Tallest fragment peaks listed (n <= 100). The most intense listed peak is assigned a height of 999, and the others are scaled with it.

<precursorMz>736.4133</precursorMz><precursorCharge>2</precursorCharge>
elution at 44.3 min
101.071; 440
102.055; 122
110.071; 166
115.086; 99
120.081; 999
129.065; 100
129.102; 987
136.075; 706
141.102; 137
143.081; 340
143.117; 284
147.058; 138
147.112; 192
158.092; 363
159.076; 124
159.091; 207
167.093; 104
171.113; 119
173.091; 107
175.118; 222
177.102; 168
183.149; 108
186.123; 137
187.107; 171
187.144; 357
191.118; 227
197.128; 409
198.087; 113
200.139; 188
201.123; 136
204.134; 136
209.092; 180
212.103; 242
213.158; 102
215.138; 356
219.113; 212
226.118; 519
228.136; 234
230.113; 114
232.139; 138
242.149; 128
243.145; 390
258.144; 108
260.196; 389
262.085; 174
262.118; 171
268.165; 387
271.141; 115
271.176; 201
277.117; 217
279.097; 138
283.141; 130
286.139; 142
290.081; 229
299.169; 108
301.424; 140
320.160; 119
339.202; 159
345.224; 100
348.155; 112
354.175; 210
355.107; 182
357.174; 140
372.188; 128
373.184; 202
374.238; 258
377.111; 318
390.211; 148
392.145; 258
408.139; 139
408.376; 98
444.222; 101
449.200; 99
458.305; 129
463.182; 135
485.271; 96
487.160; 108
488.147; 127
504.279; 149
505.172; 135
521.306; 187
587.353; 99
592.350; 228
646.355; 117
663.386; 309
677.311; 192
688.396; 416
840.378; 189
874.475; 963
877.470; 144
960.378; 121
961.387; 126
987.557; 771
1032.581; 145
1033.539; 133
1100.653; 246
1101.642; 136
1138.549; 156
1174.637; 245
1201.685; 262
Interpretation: unassigned
Observed mass: 1470.812 Da

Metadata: The biological material was derived from Equus caballus. Experimental condition: material: embryo (conceptus). Cleavage enzyme: trypsin. The peptide ions were fragmented by HCD; the mass spectrometer was Q Exactive HF.